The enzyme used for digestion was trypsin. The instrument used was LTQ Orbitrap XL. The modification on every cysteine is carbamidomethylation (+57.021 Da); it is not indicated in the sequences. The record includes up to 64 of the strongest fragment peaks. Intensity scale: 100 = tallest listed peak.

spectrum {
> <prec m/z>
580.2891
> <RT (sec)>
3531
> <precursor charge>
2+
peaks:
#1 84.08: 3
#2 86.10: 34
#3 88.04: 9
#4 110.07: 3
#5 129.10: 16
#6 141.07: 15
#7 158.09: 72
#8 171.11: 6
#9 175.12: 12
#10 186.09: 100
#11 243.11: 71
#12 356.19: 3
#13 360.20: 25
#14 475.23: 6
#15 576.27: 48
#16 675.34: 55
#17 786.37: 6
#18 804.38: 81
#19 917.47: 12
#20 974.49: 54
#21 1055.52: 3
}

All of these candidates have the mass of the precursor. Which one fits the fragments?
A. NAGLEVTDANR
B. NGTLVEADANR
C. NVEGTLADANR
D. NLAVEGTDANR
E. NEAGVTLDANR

The answer is A, NAGLEVTDANR. Tally of matched b and y ions: 11 for A, 3 for B, 3 for C, 4 for D and 3 for E.

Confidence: 99%
Annotated peaks: {"86.10": "imm. L/I", "88.04": "imm. D", "158.09": "a2", "171.11": "internal GL", "175.12": "y1", "186.09": "b2", "243.11": "b3", "356.19": "b4", "360.20": "y3", "475.23": "y4", "576.27": "y5", "675.34": "y6", "786.37": "y7-H2O", "804.38": "y7", "917.47": "y8", "974.49": "y9"}